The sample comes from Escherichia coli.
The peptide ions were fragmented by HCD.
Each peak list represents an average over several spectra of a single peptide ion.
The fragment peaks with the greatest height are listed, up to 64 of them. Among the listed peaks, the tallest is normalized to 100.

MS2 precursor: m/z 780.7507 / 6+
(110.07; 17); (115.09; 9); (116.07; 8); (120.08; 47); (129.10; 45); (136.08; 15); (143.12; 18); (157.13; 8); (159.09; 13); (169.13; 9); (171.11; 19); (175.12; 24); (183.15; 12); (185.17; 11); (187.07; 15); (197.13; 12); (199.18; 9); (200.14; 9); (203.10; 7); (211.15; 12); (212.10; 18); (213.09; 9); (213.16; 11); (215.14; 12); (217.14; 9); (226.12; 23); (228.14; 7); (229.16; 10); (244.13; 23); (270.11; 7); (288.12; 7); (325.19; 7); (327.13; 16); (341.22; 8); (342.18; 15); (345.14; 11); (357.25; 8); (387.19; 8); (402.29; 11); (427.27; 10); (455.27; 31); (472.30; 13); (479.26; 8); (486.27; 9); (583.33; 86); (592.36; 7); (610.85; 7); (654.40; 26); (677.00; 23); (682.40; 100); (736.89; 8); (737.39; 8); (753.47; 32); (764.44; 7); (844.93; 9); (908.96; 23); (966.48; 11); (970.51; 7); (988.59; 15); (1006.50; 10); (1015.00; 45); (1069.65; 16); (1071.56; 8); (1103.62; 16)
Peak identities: 175.12 y1, 402.29 y3, 610.85 y10++, 736.89 y12++, 844.93 y14++, 908.96 y16++, 966.48 y17++, 1015.00 y18++, 677.00 y18+++, 171.11 b2, 341.22 b4, 1069.65 b11, 143.12 a2, 270.11 int PDG, 288.12 int ASE, 345.14 int GASE, 387.19 int GVTE, 110.07 immonium H, 120.08 immonium F, 136.08 immonium Y, 737.39 y12++ M+1
Best match: AVVASLKPVGFIASAIADGVTETQVLLPDGASEHDYSLRPSDVKR, strong, 90%
Formula: C207H336N56O67
Calculated monoisotopic mass: 4678.4606 Da
Residues the ladder does not order: A1-V2, V3-A4, S5-F11, I12-L27, G30-A31, S32-E33, H34-D35, Y36-D42, V43-K44